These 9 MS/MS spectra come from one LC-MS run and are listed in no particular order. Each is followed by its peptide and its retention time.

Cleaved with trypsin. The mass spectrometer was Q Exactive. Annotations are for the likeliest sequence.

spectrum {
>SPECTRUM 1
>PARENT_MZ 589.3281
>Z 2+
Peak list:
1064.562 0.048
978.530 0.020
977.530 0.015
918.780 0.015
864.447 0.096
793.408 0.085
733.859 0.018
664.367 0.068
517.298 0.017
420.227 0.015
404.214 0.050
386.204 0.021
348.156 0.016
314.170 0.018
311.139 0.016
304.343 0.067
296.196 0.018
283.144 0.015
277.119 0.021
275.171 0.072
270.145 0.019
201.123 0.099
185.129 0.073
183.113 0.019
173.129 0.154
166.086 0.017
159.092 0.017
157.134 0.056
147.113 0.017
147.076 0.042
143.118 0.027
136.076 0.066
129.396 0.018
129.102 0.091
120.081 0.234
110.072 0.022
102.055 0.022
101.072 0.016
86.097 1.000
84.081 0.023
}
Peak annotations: {"imm(K-NH3)": 84.081, "imm(L/I)": 86.097, "imm(E)": 102.055, "imm(F)": 120.081, "y1-H2O": 129.102, "y1": 147.113, "LA-CO internal": 157.134, "a2": 173.129, "b2-H2O": 183.113, "LA internal": 185.129, "b2": 201.123, "y3": 275.171, "EF internal": 277.119, "b3-H2O": 296.196, "LAE internal": 314.170, "AEF internal": 348.156, "y4-H2O": 386.204, "y4": 404.214, "y5": 517.298, "y6": 664.367, "y7": 793.408, "y8": 864.447, "y9": 977.530, "y10": 1064.562}
Call: LSLAEFIEGAK
ID confidence: 99%
Also possible: none close
Retention time: 91.2 min

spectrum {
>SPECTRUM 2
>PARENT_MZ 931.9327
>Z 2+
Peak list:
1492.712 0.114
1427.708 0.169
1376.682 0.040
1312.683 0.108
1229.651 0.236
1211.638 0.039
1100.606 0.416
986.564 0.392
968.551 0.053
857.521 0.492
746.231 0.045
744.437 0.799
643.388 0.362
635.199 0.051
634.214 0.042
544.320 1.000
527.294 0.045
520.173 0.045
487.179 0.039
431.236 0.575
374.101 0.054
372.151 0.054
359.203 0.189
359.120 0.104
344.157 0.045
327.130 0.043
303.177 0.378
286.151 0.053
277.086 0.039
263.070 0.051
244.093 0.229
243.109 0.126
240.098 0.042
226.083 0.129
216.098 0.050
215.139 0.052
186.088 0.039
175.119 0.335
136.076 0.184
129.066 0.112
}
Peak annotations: {"b2": 129.066, "y1": 175.119, "AN internal": 186.088, "LT internal": 215.139, "NE-CO internal": 216.098, "b3-NH3": 226.083, "b3": 243.109, "NE internal": 244.093, "DM(+15.99) internal": 263.070, "M(+15.99)E internal": 277.086, "y2-NH3": 286.151, "y2": 303.177, "a4": 344.157, "NED internal": 359.120, "b4": 372.151, "y3": 431.236, "b5": 487.179, "M(+15.99)ENE internal": 520.173, "y4-NH3": 527.294, "y4": 544.320, "b6": 634.214, "y5": 643.388, "y6": 744.437, "b7-NH3": 746.231, "y7": 857.521, "y8-H2O": 968.551, "y8": 986.564, "y9": 1100.606, "y10-H2O": 1211.638, "y10": 1229.651, "y11-CH4SO": 1312.683, "y11": 1376.682, "y12-CH4SO": 1427.708}
Call: GANEDM(+15.99)ENELTVLQQR
ID confidence: 99%
Also possible: none close
Retention time: 59.0 min

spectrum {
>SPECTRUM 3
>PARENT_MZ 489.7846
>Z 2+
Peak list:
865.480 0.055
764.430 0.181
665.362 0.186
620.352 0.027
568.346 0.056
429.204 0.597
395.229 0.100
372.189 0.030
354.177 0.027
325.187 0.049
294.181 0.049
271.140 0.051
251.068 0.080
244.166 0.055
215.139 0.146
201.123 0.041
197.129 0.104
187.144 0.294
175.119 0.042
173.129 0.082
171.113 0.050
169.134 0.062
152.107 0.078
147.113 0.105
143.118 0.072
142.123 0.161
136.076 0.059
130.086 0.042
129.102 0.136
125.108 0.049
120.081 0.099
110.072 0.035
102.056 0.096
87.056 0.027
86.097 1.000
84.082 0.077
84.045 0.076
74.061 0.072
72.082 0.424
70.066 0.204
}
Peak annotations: {"imm(V)": 72.082, "imm(T)": 74.061, "imm(K-NH3)": 84.082, "imm(L/I)": 86.097, "imm(N)": 87.056, "imm(F)": 120.081, "y1-H2O": 129.102, "y1-NH3": 130.086, "y1": 147.113, "TV-CO internal": 173.129, "a2": 187.144, "b2-H2O": 197.129, "TV internal": 201.123, "b2": 215.139, "VGN internal": 271.140, "y2": 294.181, "TVGN internal": 372.189, "y3": 395.229, "y6": 665.362, "y7": 764.430, "y8": 865.480}
Call: LTVGNVTFK
ID confidence: 99%
Also possible: none close
Retention time: 63.9 min

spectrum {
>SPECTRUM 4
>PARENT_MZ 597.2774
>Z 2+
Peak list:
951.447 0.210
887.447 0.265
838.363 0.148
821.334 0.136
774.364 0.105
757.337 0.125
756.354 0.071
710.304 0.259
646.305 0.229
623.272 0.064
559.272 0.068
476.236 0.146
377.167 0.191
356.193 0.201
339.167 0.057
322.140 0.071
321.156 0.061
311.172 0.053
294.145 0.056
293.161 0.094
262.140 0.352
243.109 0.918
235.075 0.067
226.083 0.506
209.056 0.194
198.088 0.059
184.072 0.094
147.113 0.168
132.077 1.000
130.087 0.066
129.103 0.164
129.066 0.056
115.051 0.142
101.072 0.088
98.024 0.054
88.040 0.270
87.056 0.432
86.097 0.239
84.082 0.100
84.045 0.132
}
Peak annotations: {"imm(Q-NH3)": 84.045, "imm(K-NH3)": 84.082, "imm(L/I)": 86.097, "a1": 87.056, "imm(D)": 88.040, "imm(Q)": 101.072, "y1-H2O": 129.103, "y1-NH3": 130.087, "y1": 147.113, "b2-NH3": 226.083, "SM(+15.99) internal": 235.075, "b2": 243.109, "y2": 262.140, "b3-NH3": 339.167, "b3": 356.193, "y3": 377.167, "y4": 476.236, "y5-CH4SO": 559.272, "y5": 623.272, "y6-CH4SO": 646.305, "y6": 710.304, "y7-CH4SO": 774.364, "y7-NH3": 821.334, "y7": 838.363, "y8-CH4SO": 887.447, "y8": 951.447}
Call: NQLQSM(+15.99)VDDK
ID confidence: 99%
Also possible: none close
Retention time: 31.1 min

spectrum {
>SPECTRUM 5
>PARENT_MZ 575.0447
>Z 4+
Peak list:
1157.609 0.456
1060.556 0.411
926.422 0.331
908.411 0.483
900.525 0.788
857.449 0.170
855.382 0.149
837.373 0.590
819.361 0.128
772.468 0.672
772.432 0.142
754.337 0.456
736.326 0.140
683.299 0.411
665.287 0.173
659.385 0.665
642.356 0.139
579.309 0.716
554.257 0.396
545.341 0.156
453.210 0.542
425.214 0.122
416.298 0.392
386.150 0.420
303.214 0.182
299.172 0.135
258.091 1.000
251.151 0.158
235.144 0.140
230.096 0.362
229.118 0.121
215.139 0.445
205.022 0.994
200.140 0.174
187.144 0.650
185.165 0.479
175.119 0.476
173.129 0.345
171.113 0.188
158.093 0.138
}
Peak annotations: {"LT-CO internal": 187.144, "y3-NH3^2": 200.140, "LT internal": 215.139, "DI internal": 229.118, "PC(+57.02)-CO internal": 230.096, "IH internal": 251.151, "PC(+57.02) internal": 258.091, "y2": 303.214, "PC(+57.02)Q internal": 386.150, "y3": 416.298, "a4": 425.214, "b4": 453.210, "y4": 545.341, "b5": 554.257, "y9^2": 579.309, "y5-NH3": 642.356, "y5": 659.385, "b6-H2O": 665.287, "b6": 683.299, "b7-H2O": 736.326, "b7": 754.337, "y6": 772.468, "b8-H2O": 837.373, "b8": 855.382, "y7": 900.525, "b9-H2O": 908.411, "b9": 926.422, "y8": 1060.556, "y9": 1157.609}
Call: SDIHTEATALTPC(+57.02)QLNEIRK
ID confidence: 99%
Also possible: none close
Retention time: 57.6 min

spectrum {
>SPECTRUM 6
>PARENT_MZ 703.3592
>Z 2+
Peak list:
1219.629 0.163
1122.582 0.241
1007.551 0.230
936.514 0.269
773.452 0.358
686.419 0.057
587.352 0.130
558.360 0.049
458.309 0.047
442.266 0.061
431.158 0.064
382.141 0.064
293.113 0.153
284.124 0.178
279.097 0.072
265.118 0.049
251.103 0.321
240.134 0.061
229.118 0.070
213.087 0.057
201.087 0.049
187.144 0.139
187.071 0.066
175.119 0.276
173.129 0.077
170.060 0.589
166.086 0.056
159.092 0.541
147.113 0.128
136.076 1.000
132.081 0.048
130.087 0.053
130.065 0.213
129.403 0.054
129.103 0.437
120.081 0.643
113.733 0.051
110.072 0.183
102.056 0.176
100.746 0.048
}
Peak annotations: {"imm(E)": 102.056, "imm(Y)": 136.076, "imm(W)": 159.092, "y1": 175.119, "DA internal": 187.071, "PD internal": 213.087, "VE internal": 229.118, "YS internal": 251.103, "PDA internal": 284.124, "y4": 458.309, "y5": 587.352, "y6": 686.419, "y7": 773.452, "y8": 936.514, "y9": 1007.551, "y10": 1122.582, "y11": 1219.629}
Call: WPDAYSVEGILR
ID confidence: 99%
Also possible: none close
Retention time: 86.6 min

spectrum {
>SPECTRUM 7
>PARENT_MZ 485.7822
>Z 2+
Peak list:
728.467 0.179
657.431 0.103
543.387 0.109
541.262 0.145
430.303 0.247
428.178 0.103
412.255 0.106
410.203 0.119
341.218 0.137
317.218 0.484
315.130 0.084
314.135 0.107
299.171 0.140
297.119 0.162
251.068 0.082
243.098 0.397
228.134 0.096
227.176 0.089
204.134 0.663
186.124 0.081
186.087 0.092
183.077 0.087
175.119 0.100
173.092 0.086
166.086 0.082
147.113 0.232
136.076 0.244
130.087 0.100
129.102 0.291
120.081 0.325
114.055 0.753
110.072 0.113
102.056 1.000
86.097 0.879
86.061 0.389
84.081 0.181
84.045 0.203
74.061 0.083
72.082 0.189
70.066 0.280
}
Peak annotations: {"imm(E-H2O)": 84.045, "imm(K-NH3)": 84.081, "a1": 86.061, "imm(L/I)": 86.097, "imm(E)": 102.056, "b1": 114.055, "y1-H2O": 129.102, "y1-NH3": 130.087, "y1": 147.113, "AN internal": 186.087, "y2-H2O": 186.124, "y2": 204.134, "LL internal": 227.176, "NL internal": 228.134, "b2": 243.098, "EAN-H2O internal": 297.119, "ANL internal": 299.171, "b3": 314.135, "EAN internal": 315.130, "y3": 317.218, "NLL internal": 341.218, "ANLL internal": 412.255, "b4": 428.178, "y4": 430.303, "b5": 541.262, "y5": 543.387, "y6": 657.431, "y7": 728.467}
Call: (+42.01)-AEANLLLGK
ID confidence: 99%
Also possible: none close
Retention time: 74.0 min

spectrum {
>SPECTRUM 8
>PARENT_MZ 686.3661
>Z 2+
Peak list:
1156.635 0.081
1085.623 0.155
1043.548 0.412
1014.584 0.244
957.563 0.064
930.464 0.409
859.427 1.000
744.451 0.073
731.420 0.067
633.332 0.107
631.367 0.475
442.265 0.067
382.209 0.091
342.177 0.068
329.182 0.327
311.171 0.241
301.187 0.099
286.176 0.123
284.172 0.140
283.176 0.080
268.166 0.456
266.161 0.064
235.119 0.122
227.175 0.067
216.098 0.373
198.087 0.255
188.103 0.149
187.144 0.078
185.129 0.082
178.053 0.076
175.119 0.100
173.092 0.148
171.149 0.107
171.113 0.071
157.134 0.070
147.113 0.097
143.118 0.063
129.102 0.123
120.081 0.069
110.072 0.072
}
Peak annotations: {"LA-CO internal": 157.134, "y1": 175.119, "LA internal": 185.129, "a2": 188.103, "b2-H2O": 198.087, "b2": 216.098, "IL internal": 227.175, "a3": 301.187, "b3-H2O": 311.171, "b3": 329.182, "b4": 442.265, "y6": 633.332, "y8": 859.427, "y9": 930.464, "y10": 1043.548, "y11": 1156.635}
Call: NTILAPEASSVNR
ID confidence: 99%
Also possible: none close
Retention time: 47.4 min

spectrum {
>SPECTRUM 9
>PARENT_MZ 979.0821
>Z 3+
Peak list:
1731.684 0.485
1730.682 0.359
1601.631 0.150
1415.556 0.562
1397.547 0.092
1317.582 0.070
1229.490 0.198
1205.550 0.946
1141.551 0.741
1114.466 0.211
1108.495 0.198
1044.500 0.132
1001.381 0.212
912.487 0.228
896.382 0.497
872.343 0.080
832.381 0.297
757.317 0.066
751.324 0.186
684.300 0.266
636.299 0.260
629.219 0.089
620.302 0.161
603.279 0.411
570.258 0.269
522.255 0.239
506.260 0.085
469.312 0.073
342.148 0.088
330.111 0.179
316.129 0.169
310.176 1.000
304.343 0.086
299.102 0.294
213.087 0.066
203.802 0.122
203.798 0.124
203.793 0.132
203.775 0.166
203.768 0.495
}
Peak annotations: {"PD internal": 213.087, "y2": 310.176, "EW internal": 316.129, "PPM(+15.99) internal": 342.148, "y4": 522.255, "PPM(+15.99)ID internal": 570.258, "y10^2": 603.279, "PDDWD internal": 629.219, "y5": 636.299, "PPM(+15.99)IDN internal": 684.300, "y6": 751.324, "b6": 757.317, "b7": 872.343, "b8": 1001.381, "y9-CH4SO": 1044.500, "y9": 1108.495, "b9": 1114.466, "y10-CH4SO": 1141.551, "y10": 1205.550, "b10": 1229.490, "b12-H2O": 1397.547, "b12": 1415.556, "b13": 1601.631, "b14": 1730.682, "b14 M+1": 1731.684}
Call: KPDDWDDEIDGEWEPPM(+15.99)IDNPDYK
ID confidence: 99%
Also possible: none close
Retention time: 79.2 min